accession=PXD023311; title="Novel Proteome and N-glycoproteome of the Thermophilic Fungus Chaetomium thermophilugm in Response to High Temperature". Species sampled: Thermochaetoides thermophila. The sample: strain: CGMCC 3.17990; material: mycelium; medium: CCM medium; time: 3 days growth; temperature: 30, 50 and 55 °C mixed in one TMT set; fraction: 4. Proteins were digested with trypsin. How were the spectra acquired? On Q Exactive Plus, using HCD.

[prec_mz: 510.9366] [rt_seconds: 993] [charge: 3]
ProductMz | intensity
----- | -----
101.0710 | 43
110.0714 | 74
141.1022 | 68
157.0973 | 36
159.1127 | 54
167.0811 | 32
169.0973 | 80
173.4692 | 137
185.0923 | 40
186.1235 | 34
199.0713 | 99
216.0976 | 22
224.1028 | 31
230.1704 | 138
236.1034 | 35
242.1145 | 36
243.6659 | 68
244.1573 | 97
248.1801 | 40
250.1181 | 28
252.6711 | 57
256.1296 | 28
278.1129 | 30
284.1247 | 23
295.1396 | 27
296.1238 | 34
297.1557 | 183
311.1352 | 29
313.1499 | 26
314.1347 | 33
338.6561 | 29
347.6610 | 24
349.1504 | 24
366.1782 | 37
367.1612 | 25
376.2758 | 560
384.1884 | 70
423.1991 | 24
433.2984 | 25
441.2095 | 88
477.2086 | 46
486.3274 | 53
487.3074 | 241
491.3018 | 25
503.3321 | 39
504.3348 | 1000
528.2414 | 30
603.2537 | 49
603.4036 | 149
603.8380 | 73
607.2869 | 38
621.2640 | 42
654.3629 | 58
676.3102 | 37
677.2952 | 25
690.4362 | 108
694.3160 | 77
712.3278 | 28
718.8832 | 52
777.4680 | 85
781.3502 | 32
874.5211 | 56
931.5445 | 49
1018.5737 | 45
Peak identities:
y1 376.2758
y2 504.3348
y2 2+ 252.6711
y3 603.4036
y4 690.4362
y5 777.4680
y6 874.5211
y7 931.5445
y8 1018.5737
b3 314.1347
y2-H2O 486.3274
y2-NH3 487.3074
y2-NH3 2+ 244.1573
b2-H2O 199.0713
b3-H2O 296.1238
b4-H2O 367.1612
int. PA-CO 141.1022
int. SP-CO 157.0973
int. SP-H2O 167.0811
int. PA 169.0973
int. SP 185.0923
int. QS 216.0976
int. SGP-H2O 224.1028
int. SGP 242.1145
int. SPA 256.1296
int. PAQ 297.1557
int. SPAQ 384.1884
int. PAQSG 441.2095
Imm-Q 101.0710
cleaved tag 230.1704
Candidates:
1. [Acetyl]-SSPAQSGPSSVQK[TMT6plex], probability 99%
Elemental formula: C61[13C]4H108N17[15N]O24
Explained intensity: 72%
Source protein: Uncharacterized protein (CTHT_0034390, G0S669)
Measured neutral mass: 1529.788 Da
Order not shown by the fragments: S1-P3, A4-Q5